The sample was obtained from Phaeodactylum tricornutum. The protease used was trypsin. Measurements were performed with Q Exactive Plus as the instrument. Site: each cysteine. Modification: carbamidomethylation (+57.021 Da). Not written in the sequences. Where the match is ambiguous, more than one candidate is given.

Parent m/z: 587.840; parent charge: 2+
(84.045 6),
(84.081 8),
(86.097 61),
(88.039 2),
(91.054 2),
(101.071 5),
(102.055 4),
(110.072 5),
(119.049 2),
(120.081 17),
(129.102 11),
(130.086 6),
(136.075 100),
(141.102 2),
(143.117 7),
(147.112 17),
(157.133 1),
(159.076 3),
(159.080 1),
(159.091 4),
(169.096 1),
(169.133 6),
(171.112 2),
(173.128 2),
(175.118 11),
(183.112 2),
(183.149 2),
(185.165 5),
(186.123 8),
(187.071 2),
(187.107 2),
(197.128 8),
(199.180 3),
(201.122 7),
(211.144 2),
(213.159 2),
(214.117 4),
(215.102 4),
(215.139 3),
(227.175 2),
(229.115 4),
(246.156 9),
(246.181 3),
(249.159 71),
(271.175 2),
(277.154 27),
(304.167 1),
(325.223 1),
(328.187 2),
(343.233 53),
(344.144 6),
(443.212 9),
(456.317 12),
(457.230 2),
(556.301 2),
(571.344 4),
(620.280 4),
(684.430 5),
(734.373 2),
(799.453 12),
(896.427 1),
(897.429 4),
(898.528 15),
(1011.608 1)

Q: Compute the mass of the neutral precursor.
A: In daltons, 1173.665, from (m/z − 1.00728) × 2.

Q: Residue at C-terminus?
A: Lysine [K].

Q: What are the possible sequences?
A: YLVDIDIPVK
Confidence: 99%

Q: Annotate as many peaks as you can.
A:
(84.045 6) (n/a),
(84.081 8) (immonium K-NH3),
(86.097 61) (immonium L/I),
(88.039 2) (immonium D),
(91.054 2) (n/a),
(101.071 5) (n/a),
(102.055 4) (n/a),
(110.072 5) (n/a),
(119.049 2) (n/a),
(120.081 17) (n/a),
(129.102 11) (y1-H2O+),
(130.086 6) (y1-NH3+),
(136.075 100) (immonium Y),
(141.102 2) (n/a),
(143.117 7) (n/a),
(147.112 17) (y1+),
(157.133 1) (n/a),
(159.076 3) (n/a),
(159.080 1) (n/a),
(159.091 4) (n/a),
(169.096 1) (n/a),
(169.133 6) (PV-CO internal),
(171.112 2) (n/a),
(173.128 2) (n/a),
(175.118 11) (n/a),
(183.112 2) (n/a),
(183.149 2) (IP-CO internal),
(185.165 5) (LV-CO internal),
(186.123 8) (n/a),
(187.071 2) (n/a),
(187.107 2) (VD-CO internal),
(197.128 8) (PV internal),
(199.180 3) (n/a),
(201.122 7) (n/a),
(211.144 2) (IP internal),
(213.159 2) (LV internal),
(214.117 4) (n/a),
(215.102 4) (VD internal),
(215.139 3) (n/a),
(227.175 2) (n/a),
(229.115 4) (n/a),
(246.156 9) (n/a),
(246.181 3) (y2+),
(249.159 71) (a2+),
(271.175 2) (n/a),
(277.154 27) (b2+),
(304.167 1) (n/a),
(325.223 1) (y3-H2O+),
(328.187 2) (LVD internal),
(343.233 53) (y3+),
(344.144 6) (DID internal),
(443.212 9) (VDID internal),
(456.317 12) (y4+),
(457.230 2) (DIDI internal),
(556.301 2) (n/a),
(571.344 4) (y5+),
(620.280 4) (n/a),
(684.430 5) (y6+),
(734.373 2) (n/a),
(799.453 12) (y7+),
(896.427 1) (n/a),
(897.429 4) (n/a),
(898.528 15) (y8+),
(1011.608 1) (y9+)